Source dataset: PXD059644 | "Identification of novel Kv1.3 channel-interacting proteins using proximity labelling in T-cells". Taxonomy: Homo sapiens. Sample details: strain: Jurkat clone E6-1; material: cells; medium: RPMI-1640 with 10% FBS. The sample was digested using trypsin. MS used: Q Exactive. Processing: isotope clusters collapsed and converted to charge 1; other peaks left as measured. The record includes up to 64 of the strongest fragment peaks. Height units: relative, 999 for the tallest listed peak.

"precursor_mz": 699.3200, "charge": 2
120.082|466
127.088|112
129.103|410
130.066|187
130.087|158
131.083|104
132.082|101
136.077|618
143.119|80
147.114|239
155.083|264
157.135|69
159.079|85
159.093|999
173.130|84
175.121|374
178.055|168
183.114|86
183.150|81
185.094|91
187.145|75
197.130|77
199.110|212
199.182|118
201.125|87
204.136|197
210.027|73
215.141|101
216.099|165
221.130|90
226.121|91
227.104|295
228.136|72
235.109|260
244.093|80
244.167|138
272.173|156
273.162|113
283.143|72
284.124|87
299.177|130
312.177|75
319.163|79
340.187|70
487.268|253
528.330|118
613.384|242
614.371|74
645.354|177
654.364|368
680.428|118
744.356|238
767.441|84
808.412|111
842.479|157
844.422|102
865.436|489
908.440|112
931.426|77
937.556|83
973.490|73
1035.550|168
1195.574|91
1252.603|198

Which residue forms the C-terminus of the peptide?
K, that is, lysine.

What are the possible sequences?
PGEPSWPC(cam)PWGK (confidence 99%)

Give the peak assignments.
127.088 → a2
129.103 → y1-H2O
130.087 → y1-NH3
147.114 → y1
155.083 → b2
159.093 → Imm-W
204.136 → y2
284.124 → b3
487.268 → y4
744.356 → y6

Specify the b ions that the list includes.
b2 and b3.

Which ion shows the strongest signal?
The ion Imm-W gives the peak at m/z 159.093; it corresponds to the immonium ion of tryptophan.

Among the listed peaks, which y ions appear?
y1, y2, y4 and y6.

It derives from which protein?
Cysteine--tRNA ligase, cytoplasmic (CARS1, P49589), residues 328 to 339.